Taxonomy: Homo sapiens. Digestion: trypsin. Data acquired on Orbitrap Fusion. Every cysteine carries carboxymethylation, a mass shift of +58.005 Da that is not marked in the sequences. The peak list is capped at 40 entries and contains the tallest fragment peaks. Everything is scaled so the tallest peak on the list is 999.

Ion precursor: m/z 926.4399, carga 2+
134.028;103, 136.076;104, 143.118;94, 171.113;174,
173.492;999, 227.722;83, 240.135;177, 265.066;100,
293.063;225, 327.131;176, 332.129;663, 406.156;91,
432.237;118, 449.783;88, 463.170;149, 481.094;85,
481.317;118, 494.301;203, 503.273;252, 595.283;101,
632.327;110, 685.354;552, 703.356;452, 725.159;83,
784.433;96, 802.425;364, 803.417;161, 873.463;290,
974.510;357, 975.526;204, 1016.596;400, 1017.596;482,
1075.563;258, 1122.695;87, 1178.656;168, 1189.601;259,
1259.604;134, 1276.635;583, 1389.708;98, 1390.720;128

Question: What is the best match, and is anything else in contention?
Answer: {"AVCMLSNTTAVAEAWAR": 0.99}

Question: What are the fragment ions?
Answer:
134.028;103 [none], 136.076;104 [none], 143.118;94 [a(2)], 171.113;174 [b(2)],
173.492;999 [none], 227.722;83 [none], 240.135;177 [none], 265.066;100 [int(CM-28)],
293.063;225 [int(CM)], 327.131;176 [none], 332.129;663 [b(3)], 406.156;91 [none],
432.237;118 [y(3)], 449.783;88 [none], 463.170;149 [b(4)], 481.094;85 [none],
481.317;118 [none], 494.301;203 [none], 503.273;252 [y(4)], 595.283;101 [none],
632.327;110 [none], 685.354;552 [none], 703.356;452 [y(6)], 725.159;83 [none],
784.433;96 [none], 802.425;364 [y(7)], 803.417;161 [none], 873.463;290 [y(8)],
974.510;357 [y(9)], 975.526;204 [none], 1016.596;400 [none], 1017.596;482 [none],
1075.563;258 [y(10)], 1122.695;87 [none], 1178.656;168 [none], 1189.601;259 [y(11)],
1259.604;134 [y(12)-17], 1276.635;583 [y(12)], 1389.708;98 [y(13)], 1390.720;128 [y(13) isotope]

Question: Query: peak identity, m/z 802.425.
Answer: m/z 802.425 = y(7); the last 7 residues (VAEAWAR), charge 1+.

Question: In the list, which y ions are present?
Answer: y3, y4, y6, y7, y8, y9, y10, y11, y12 and y13.

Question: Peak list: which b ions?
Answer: b2, b3 and b4.